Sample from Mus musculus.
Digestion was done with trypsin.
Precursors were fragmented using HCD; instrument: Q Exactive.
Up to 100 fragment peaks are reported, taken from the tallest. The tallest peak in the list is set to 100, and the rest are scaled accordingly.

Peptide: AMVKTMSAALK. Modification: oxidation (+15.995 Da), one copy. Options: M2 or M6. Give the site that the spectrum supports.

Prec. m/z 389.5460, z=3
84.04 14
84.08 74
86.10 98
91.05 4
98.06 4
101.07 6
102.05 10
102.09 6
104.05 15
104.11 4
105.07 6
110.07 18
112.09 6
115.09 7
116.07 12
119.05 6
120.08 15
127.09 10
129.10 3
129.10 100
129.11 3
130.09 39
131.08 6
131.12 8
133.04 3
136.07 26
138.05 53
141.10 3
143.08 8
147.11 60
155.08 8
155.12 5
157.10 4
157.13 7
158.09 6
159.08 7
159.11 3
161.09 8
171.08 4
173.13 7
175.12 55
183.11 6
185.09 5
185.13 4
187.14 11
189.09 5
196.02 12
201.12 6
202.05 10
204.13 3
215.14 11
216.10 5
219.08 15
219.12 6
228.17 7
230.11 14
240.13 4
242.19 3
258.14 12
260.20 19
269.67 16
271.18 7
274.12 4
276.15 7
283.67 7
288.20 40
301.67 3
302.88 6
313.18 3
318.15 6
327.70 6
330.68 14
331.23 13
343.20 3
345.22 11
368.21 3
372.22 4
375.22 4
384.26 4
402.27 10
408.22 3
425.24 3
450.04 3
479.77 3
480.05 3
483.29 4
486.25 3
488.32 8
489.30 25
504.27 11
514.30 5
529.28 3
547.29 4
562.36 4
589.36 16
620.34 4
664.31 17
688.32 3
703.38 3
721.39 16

Site: M2. Peptide: AM[Oxidation]VKTMSAALK. The modification must be on M2, not on M6, to fit b2 at 219.08, b3 at 318.15 and y7 at 721.39.

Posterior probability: 0.99
Peak labels:
* 84.08 = Imm-K-NH3
* 86.10 = Imm-L/I
* 104.05 = Imm-M
* 129.10 = y1-H2O
* 130.09 = y1-NH3
* 147.11 = y1
* 155.08 = b2-CH4SO
* 219.08 = b2
* 230.11 = int SAA
* 242.19 = y2-H2O
* 260.20 = y2
* 301.67 = y6-H2O++
* 318.15 = b3
* 331.23 = y3
* 343.20 = int SAAL
* 368.21 = p-CH4SO+++
* 384.26 = y4-H2O
* 402.27 = y4
* 425.24 = y8++
* 483.29 = b5-CH4SO
* 489.30 = y5
* 529.28 = b5-H2O
* 547.29 = b5
* 620.34 = y6
* 703.38 = y7-H2O
* 721.39 = y7